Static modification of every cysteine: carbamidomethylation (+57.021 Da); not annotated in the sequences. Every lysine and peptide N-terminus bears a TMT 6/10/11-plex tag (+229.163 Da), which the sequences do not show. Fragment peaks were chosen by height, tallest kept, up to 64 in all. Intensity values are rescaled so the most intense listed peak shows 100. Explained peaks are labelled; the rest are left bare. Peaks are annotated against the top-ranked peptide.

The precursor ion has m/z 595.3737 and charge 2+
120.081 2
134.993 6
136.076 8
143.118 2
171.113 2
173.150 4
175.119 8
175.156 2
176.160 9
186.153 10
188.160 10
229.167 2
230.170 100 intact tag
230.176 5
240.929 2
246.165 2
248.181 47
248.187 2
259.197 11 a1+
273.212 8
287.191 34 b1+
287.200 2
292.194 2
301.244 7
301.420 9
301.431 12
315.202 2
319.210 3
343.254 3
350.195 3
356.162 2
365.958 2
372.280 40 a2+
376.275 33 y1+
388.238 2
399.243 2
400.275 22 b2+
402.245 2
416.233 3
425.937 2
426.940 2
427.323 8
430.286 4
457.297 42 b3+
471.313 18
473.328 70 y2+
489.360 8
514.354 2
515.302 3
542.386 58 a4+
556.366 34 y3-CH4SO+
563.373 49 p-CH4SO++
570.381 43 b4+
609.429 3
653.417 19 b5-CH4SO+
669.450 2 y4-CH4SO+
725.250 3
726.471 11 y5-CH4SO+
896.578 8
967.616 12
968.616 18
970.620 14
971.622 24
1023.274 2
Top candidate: GIGIM(+15.99)PK [very high]
PTMs: oxidation on M5 | Precursor mass error: +1.9 ppm | Backbone bonds with an ion: 6 of 6 | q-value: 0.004 | Taxon: Mus musculus | Measured neutral mass: 1188.733 Da | Residues whose order the peaks leave open: none

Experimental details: Species sampled: Mus musculus. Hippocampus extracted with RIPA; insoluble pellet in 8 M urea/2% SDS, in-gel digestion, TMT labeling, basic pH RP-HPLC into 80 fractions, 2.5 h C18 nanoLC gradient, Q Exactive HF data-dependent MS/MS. Experimental condition: run type: fraction series; material: hippocampus; time: 12 months of age; extract: RIPA-insoluble fraction (8 M urea, 2% SDS); tmt mix: wild type and N40K transgenic; fraction: 29. Digestion protease: trypsin. Peptides were fragmented with HCD and the spectra were recorded on Q Exactive HF.